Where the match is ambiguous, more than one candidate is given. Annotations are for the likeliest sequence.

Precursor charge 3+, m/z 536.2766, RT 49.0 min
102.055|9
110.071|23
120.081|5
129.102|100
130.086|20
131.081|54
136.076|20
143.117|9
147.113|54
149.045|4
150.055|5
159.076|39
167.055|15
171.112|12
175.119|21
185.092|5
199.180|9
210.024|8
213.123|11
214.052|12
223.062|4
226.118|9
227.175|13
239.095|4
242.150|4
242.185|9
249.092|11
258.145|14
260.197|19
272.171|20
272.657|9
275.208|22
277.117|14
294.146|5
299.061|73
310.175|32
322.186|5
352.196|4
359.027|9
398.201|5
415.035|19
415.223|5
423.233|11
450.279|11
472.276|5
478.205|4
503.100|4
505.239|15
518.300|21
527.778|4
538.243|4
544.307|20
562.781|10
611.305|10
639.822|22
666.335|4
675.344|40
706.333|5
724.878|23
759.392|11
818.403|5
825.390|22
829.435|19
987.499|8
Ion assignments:
147.113  y1 +K
275.208  y2 +K
544.307  y5 +PGD
272.657  y5^2
759.392  y8 +GAS
987.499  y10 +DI
562.781  y11^2 +H
611.305  y12^2 +P
639.822  y13^2 +G
675.344  y14^2 +A
724.878  y15^2 +V
159.076  b2 +SA
258.145  b3 +V
129.102  y1-H2O
130.086  y1-NH3
666.335  y14-H2O^2
131.081  a2
226.118  internal AGP
242.150  internal AVA
398.201  internal PGDK
110.071  imm H
Peptide: SAVAGPHDIGASPGDKK
Assignment confidence: 99%
Modified residues: none
Precursor mass error: -1.9 ppm
Matched intensity: 49%
Source protein: DIS3-like exonuclease 2 (DIS3L2, Q8IYB7)
Protein positions: 20-36
Protein's organism: Homo sapiens
Observed mass: 1605.808 Da
Order taken from the database: S1-A2, D8-I9, G10-S12, P13-D15

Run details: The sample is from Homo sapiens. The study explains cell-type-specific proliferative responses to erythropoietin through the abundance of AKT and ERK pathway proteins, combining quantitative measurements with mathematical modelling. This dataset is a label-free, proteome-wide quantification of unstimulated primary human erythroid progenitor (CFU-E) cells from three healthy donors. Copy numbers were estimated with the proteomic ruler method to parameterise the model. Recorded for this sample: strain: primary erythroid progenitor (CFU-E) cells; material: whole cell lysate; clinical group: healthy donor; treatment: unstimulated, growth factor deprived; method: label-free LC-MS/MS, Q Exactive. Precursor fragmentation: HCD.